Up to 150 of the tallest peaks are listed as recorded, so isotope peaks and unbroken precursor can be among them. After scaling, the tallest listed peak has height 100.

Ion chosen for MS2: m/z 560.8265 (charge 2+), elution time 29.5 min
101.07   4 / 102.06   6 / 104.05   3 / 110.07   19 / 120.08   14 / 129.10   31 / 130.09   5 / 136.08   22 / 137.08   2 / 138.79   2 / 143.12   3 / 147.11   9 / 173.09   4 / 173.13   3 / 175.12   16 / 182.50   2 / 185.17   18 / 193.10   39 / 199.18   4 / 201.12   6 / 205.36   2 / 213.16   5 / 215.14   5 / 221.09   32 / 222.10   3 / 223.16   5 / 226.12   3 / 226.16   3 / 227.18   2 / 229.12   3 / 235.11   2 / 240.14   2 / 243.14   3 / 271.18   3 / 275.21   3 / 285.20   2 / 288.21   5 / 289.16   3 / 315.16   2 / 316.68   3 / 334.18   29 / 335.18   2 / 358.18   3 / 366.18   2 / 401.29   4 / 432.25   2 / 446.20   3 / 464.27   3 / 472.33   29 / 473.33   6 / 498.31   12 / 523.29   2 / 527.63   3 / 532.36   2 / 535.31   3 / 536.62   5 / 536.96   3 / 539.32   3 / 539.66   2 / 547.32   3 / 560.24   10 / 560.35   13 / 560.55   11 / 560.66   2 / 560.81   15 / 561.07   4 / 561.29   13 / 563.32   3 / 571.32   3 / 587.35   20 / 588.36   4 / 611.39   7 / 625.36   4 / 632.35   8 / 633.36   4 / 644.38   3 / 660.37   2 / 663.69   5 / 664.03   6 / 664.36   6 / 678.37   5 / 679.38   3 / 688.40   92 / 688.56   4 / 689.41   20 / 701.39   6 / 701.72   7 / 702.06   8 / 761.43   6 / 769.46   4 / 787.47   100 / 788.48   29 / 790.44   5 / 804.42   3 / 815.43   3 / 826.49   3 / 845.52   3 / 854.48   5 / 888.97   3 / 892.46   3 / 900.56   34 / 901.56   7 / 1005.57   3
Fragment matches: 175.12 is y1 +R; 288.21 is y2 +L; 401.29 is y3 +L; 472.33 is y4 +A; 587.35 is y5 +D; 688.40 is y6 +T; 787.47 is y7 +V; 900.56 is y8 +I; 221.09 is b2 +GY; 334.18 is b3 +I; 271.18 is y2-NH3; 769.46 is y7-H2O; 815.43 is b8-H2O; 193.10 is a2; 185.17 is IV-CO internal; 199.18 is LL-CO internal; 201.12 is VT internal; 213.16 is IV internal; 227.18 is LL internal; 136.08 is immonium Y; 137.08 is immonium Y+i; 222.10 is b2+i; 473.33 is y4+i; 588.36 is y5+i; 689.41 is y6+i; 788.48 is y7+i; 901.56 is y8+i
Proposed peptide: GYIVTDALLR (confident)
Modifications: none | Chemical formula: C51H85N13O15 | Cleavages seen: 8 of 9 | Species: Acididesulfobacillus acetoxydans | Measured neutral mass: 1119.638 Da | Order not fixed by the main ion series: G1-Y2

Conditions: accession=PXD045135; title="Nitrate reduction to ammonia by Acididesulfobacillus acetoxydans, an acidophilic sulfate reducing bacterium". In terms of species, the sample is from Acididesulfobacillus acetoxydans. The enzyme used for digestion was trypsin. Instrument used: Orbitrap Exploris 480. Fragmentation used: HCD.